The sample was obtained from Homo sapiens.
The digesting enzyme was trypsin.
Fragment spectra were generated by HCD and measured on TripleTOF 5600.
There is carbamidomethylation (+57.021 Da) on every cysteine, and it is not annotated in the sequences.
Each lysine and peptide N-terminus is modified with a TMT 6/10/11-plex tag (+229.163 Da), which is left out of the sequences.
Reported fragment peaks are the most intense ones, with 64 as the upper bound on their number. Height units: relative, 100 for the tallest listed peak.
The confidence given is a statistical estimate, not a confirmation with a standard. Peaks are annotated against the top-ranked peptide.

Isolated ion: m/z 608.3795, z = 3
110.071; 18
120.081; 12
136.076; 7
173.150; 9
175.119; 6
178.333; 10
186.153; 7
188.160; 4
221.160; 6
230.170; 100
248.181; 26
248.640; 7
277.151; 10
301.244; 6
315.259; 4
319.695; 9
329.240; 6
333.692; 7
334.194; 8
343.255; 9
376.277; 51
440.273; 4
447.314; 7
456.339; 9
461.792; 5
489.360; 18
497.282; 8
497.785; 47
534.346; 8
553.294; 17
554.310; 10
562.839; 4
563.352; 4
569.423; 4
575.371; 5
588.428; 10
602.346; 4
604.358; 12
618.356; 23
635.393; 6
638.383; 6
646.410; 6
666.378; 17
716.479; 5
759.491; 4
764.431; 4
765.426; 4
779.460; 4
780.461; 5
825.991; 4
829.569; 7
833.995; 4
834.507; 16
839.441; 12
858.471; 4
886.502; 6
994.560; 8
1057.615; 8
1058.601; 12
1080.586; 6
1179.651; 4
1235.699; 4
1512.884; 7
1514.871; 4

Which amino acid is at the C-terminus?
It is lysine (K).

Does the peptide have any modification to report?
Nope.

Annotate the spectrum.
136.08 [imm Y], 230.17 [cleaved tag], 376.28 [y1], 440.27 [b3++], 489.36 [y2], 497.79 [b4++], 588.43 [y3], 618.36 [b6++], 716.48 [y4], 829.57 [y5], 994.56 [b4], 1235.70 [b6]

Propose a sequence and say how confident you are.
YKEDLQVLK
Confidence in the match: almost certain, 99%